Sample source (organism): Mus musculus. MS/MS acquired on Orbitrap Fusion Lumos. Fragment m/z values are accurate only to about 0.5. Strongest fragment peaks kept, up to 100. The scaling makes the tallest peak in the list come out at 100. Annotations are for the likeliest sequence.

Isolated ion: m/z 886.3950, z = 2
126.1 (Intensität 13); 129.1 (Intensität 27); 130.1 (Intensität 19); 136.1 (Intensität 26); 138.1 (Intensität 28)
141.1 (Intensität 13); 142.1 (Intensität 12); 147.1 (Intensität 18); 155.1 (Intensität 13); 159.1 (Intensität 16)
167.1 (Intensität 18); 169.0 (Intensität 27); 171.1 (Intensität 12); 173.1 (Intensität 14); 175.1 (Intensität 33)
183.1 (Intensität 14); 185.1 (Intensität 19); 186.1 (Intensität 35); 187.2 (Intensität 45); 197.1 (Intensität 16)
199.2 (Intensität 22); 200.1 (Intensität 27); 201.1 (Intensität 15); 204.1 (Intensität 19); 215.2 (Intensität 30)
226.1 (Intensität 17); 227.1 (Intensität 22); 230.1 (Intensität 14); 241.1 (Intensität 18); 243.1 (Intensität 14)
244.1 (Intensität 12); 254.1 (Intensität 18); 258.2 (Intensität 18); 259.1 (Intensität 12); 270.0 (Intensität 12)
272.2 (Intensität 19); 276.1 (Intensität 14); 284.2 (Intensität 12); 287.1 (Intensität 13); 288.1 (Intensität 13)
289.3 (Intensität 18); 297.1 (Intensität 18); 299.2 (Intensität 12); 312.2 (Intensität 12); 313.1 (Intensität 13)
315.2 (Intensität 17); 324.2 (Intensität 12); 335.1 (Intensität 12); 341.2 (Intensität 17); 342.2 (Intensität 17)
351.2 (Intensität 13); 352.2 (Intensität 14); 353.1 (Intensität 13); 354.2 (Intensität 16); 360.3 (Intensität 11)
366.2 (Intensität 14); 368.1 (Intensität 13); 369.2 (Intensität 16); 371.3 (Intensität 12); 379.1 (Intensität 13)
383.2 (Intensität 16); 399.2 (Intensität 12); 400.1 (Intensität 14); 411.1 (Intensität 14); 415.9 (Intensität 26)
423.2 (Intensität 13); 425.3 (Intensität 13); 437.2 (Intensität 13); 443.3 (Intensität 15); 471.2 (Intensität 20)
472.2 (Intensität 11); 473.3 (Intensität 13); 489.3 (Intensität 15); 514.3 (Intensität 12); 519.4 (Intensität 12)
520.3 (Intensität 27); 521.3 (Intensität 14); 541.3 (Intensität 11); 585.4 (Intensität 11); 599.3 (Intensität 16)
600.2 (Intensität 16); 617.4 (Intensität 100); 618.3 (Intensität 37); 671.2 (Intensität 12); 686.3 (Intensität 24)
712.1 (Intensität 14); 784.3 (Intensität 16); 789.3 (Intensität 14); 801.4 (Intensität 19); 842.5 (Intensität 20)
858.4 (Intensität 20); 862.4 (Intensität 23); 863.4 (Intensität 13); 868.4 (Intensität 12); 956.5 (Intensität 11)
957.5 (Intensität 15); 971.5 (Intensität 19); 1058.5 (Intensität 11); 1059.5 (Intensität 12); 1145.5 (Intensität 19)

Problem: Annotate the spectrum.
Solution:
- 147.1: y1 +K
- 276.1: y2 +E
- 423.2: y3 +F
- 520.3: y4 +P
- 617.4: y5 +P
- 784.3: y6 +S(ph)
- 956.5: y8 +GD
- 215.2: b2 +LT
- 272.2: b3 +G
- 400.1: b4 +Q
- 801.4: y7-H3PO4
- 858.4: y8-H3PO4
- 1058.5: y10-H3PO4
- 1145.5: y11-H3PO4
- 197.1: b2-H2O
- 383.2: b4-NH3
- 187.2: a2
- 599.3: b6-NH3 or y5-H2O
- 686.3: b7-NH3 or y6-H3PO4
- 971.5: y9-H3PO4 or b10-NH3
- 618.3: y5 isotope

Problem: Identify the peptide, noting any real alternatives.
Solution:
1. LTGQESSLGDS(ph)PPFEK	99%

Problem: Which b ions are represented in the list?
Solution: b2, b3 and b4.